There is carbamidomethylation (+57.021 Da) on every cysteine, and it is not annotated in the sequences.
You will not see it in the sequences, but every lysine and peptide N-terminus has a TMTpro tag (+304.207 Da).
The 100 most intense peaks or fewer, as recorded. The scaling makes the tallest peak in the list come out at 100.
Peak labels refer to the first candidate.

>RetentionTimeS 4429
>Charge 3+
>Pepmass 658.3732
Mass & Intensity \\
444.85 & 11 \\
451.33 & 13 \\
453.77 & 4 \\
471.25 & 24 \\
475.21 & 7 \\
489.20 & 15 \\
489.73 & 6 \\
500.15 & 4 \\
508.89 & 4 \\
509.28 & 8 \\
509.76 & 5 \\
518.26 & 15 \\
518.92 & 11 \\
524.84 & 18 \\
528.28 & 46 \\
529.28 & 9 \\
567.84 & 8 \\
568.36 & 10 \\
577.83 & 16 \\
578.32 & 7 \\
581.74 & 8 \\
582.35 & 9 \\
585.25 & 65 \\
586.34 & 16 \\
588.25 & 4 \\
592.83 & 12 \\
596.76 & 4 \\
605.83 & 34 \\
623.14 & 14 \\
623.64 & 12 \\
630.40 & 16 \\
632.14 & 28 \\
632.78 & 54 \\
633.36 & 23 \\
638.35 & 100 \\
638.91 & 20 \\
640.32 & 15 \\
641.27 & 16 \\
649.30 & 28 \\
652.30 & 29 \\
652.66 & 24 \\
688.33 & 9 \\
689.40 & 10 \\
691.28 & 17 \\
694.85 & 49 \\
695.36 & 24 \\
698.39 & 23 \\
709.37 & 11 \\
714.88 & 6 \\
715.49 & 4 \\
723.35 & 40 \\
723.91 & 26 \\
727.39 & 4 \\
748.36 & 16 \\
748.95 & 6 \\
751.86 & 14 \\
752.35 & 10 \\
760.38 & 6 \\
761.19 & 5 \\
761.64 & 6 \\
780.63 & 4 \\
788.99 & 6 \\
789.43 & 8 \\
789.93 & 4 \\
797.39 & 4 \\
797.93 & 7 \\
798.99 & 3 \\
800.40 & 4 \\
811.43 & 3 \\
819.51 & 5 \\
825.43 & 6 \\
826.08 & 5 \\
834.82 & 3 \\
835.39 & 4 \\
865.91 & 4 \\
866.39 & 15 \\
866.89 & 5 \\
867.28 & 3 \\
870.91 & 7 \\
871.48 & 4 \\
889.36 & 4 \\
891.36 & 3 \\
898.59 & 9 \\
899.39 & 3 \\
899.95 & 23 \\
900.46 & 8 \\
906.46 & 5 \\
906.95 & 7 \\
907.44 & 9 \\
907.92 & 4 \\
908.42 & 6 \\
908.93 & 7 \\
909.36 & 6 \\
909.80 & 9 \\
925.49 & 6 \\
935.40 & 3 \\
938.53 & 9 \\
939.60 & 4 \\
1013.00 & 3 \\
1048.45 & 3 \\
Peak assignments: y4 = 471.25; y5 = 528.28; y6 = 585.25; y7 = 698.39; y8 = 811.43; y9 = 925.49; b6 = 835.39; b7 = 906.46; b9 2+ = 524.84; b11 2+ = 638.35; b12 2+ = 694.85; b13 2+ = 723.35; b14 2+ = 751.86; b17 2+ = 899.95; a3 = 518.26; parent-H2O 3+ = 652.66; y5 iso1 = 529.28; y6 iso1 = 586.34
Possible sequences: {"AGLTSTAAANLLGGPQAR": "very high, 99%"}
PTMs: only the fixed ones | Molecular formula: C78[13C]7H146N24[15N]2O27 | Share of listed intensity explained: 37% | Protein match: HigA protein (Antitoxin to HigB) (KY5_5074c, A0A291QER0) | Residues: 25-42 | Taxon: Streptomyces formicae | Precursor neutral mass: 1972.098 Da

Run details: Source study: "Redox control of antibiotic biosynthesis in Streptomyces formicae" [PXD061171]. Species: Streptomyces formicae. Sample details: material: whole-cell biomass; medium: SFM agar; time: 5 days growth. The protease used was trypsin. Instrument: Orbitrap Eclipse; fragmentation: CID. Fragments were measured at unit resolution, so match them within 0.5 m/z.